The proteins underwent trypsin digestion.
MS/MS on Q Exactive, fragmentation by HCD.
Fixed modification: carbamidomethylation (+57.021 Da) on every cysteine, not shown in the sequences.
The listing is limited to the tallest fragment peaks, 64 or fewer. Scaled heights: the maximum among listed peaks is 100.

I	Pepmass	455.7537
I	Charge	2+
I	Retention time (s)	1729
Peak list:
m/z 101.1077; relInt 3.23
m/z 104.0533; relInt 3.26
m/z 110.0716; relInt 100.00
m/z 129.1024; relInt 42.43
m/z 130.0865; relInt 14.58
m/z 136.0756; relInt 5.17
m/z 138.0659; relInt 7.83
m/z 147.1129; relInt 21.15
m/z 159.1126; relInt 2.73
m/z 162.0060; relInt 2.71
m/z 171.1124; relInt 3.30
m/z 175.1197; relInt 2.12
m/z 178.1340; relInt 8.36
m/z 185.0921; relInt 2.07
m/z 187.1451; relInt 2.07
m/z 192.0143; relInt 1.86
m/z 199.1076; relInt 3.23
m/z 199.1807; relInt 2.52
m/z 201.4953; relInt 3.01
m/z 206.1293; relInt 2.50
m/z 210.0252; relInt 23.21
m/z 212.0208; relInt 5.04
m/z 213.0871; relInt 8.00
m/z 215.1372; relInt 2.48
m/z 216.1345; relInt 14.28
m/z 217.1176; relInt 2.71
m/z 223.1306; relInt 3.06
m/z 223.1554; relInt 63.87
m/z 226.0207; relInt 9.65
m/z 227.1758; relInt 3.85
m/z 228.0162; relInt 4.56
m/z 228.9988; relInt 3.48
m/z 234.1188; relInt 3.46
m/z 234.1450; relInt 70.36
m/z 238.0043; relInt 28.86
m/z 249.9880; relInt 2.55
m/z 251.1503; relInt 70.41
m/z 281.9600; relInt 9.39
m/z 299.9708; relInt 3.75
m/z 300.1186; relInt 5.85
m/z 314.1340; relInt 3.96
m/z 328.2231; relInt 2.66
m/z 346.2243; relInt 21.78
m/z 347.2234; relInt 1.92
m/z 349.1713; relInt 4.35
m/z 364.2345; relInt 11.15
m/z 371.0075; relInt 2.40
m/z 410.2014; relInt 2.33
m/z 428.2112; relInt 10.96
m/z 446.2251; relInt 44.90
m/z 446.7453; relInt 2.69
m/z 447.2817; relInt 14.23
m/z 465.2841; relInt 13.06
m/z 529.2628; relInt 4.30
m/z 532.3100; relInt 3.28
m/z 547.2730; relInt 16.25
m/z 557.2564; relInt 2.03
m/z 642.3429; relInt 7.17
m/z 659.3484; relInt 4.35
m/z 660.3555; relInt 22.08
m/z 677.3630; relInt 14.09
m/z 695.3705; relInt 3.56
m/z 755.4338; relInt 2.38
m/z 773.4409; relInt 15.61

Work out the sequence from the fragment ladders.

Given a precursor m/z of 455.7537 and a charge of 2+, the neutral mass equals 909.493 Da.

y fragments, read from the C-terminus, starting with one water and one proton (19.018):
y1 147.1129: +128.0951 = K
y2 234.1450: +87.0321 = S
y3 349.1713: +115.0263 = D
y4 446.2251: +97.0538 = P
y5 547.2730: +101.0479 = T
y6 660.3555: +113.0825 = L/I
y7 773.4409: +113.0854 = L/I
Last y -> MH+ (whole peptide): 137.06 = H

b ladder from the N-terminus, baseline proton = 1.007:
b2 251.1503: +250.1430 = maybe H + L/I; order not shown
b3 364.2345: +113.0842 = L/I
b4 465.2841: +101.0496 = T
b6 677.3630: +212.0789 = maybe D + P; order not shown
From the last b ion to the whole peptide (MH+ - H2O): 215.13 = maybe K + S; order not shown

The peptide that matches is HLLTPDSK, with a calculated mass of 909.492 Da. Note that the steps do not separate L from I.

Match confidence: 99%
Annotated peaks: 110.0716 -> immonium H, 251.1503 -> b2, 234.1450 -> y2, 223.1554 -> a2, 446.2251 -> y4, 129.1024 -> y1-H2O, 660.3555 -> y6, 346.2243 -> b3-H2O, 147.1129 -> y1, 547.2730 -> y5, 773.4409 -> y7, 130.0865 -> y1-NH3, 216.1345 -> y2-H2O, 677.3630 -> b6, 465.2841 -> b4, 364.2345 -> b3, 428.2112 -> y4-H2O, 213.0871 -> internal-PD, 642.3429 -> y6-H2O, 300.1186 -> internal-PDS, 349.1713 -> y3, 659.3484 -> b6-H2O, 529.2628 -> y5-H2O, 314.1340 -> internal-TPD, 227.1758 -> internal-LL, 171.1124 -> internal-TP-CO, 199.1076 -> internal-TP, 101.1077 -> immonium K, 217.1176 -> y2-NH3, 446.7453 -> prec-H2O²⁺, 328.2231 -> internal-LLT, 199.1807 -> internal-LL-CO, 215.1372 -> internal-LT, 755.4338 -> y7-H2O, 185.0921 -> internal-PD-CO, 187.1451 -> internal-LT-CO